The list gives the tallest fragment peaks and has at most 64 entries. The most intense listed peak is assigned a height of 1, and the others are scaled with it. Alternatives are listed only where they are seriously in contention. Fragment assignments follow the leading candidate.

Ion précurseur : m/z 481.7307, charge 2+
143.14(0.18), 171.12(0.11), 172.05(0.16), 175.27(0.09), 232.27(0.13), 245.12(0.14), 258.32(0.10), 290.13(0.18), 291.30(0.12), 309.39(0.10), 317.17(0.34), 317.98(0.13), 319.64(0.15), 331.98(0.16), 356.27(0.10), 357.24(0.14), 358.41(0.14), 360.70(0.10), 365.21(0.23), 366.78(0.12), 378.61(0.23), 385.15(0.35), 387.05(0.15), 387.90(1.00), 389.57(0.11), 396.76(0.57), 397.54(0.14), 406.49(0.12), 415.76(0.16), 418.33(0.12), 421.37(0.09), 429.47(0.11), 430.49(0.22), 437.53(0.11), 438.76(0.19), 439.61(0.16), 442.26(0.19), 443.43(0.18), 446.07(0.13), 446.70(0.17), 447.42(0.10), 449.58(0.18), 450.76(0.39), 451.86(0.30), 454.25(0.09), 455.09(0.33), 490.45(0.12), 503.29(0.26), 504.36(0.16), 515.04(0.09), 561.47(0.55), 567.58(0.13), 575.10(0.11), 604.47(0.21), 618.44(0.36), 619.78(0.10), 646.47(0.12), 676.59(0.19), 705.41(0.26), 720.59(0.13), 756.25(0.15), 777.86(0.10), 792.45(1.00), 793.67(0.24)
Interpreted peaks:
| m/z | ion |
|---|---|
| 175.27 | y1+ |
| 317.17 | y3+ |
| 503.29 | y5+ |
| 618.44 | y6+ |
| 705.41 | y7+ |
| 792.45 | y8+ |
| 396.76 | y8++ |
| 171.12 | b2+ |
| 258.32 | b3+ |
| 646.47 | b7+ |
| 442.26 | b5-H2O+ |
| 143.14 | a2+ |
Sequences that fit:
1. GLSSDDAAAR (prob. 99%)
Modifications: none; Chemical formula: C37H63N13O17; Theoretical neutral mass: 961.4465 Da; Precursor error: +0.4 ppm; Explained intensity: 27%; Backbone bonds with an ion: 6 of 9; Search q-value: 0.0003; Observed mass: 961.447 Da; Stretches of unproven order: G1-L2, D6-A7

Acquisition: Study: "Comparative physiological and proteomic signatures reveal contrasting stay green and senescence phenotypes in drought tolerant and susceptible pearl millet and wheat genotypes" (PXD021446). The study's record names Triticum aestivum and [Pennisetum] glaucum subsp. monodii. Recorded for this sample: extract: total protein, SDS-PAGE pre-fractionated, in-gel tryptic digest. The protease used was trypsin. The instrument was LTQ Orbitrap Elite, and the fragmentation method was CID. MS2 resolution: low (0.5 m/z tolerance).